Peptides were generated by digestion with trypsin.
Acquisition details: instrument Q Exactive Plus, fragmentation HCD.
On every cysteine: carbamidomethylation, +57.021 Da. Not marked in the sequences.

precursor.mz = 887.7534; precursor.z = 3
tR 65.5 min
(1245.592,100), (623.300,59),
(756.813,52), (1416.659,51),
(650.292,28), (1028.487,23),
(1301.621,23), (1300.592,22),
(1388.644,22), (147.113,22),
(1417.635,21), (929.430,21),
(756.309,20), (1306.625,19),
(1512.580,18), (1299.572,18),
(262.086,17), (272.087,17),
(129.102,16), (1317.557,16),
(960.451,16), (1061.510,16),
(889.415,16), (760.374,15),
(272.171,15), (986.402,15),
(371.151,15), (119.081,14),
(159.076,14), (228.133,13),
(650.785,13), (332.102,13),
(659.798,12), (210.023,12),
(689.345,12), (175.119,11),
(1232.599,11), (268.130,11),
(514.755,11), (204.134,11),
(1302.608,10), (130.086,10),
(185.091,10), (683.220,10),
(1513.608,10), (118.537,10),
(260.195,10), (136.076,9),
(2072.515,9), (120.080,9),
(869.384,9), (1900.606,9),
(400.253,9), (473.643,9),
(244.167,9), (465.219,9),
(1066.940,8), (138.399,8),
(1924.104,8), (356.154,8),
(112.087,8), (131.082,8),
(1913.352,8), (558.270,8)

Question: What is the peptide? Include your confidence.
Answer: SAEQEREVVSDSVPSTAEAAQDDIK (confidence 99%)

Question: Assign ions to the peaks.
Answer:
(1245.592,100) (y_12), (623.300,59) (y_12(2+)),
(756.813,52) (unassigned), (1416.659,51) (b_13),
(650.292,28) (b_12-H2O(2+)), (1028.487,23) (b_9),
(1301.621,23) (unassigned), (1300.592,22) (unassigned),
(1388.644,22) (unassigned), (147.113,22) (y_1),
(1417.635,21) (unassigned), (929.430,21) (b_8),
(756.309,20) (unassigned), (1306.625,19) (unassigned),
(1512.580,18) (unassigned), (1299.572,18) (b_12-H2O),
(262.086,17) (unassigned), (272.087,17) (unassigned),
(129.102,16) (y_1-H2O), (1317.557,16) (unassigned),
(960.451,16) (y_9), (1061.510,16) (y_10),
(889.415,16) (y_8), (760.374,15) (y_7),
(272.171,15) (unassigned), (986.402,15) (unassigned),
(371.151,15) (unassigned), (119.081,14) (unassigned),
(159.076,14) (b_2), (228.133,13) (unassigned),
(650.785,13) (b_12-NH3(2+)), (332.102,13) (unassigned),
(659.798,12) (unassigned), (210.023,12) (unassigned),
(689.345,12) (y_6), (175.119,11) (unassigned),
(1232.599,11) (unassigned), (268.130,11) (unassigned),
(514.755,11) (b_9(2+)), (204.134,11) (unassigned),
(1302.608,10) (unassigned), (130.086,10) (y_1-NH3),
(185.091,10) (int(PS)), (683.220,10) (unassigned),
(1513.608,10) (unassigned), (118.537,10) (unassigned),
(260.195,10) (y_2), (136.076,9) (unassigned),
(2072.515,9) (unassigned), (120.080,9) (unassigned),
(869.384,9) (unassigned), (1900.606,9) (unassigned),
(400.253,9) (unassigned), (473.643,9) (unassigned),
(244.167,9) (unassigned), (465.219,9) (b_8(2+)),
(1066.940,8) (unassigned), (138.399,8) (unassigned),
(1924.104,8) (unassigned), (356.154,8) (unassigned),
(112.087,8) (R-NH3 immonium), (131.082,8) (a_2),
(1913.352,8) (unassigned), (558.270,8) (b_10(2+))

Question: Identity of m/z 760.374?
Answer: What appears at m/z 760.374 is y_7, namely the last 7 residues (AAQDDIK), charge 1+.

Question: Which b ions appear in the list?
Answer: b2, b8, b9, b10 and b13.

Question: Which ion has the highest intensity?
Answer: m/z 1245.592 is assigned as y_12, that is, the last 12 residues (PSTAEAAQDDIK), charge 1+.

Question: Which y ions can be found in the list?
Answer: y1, y2, y6, y7, y8, y9, y10 and y12.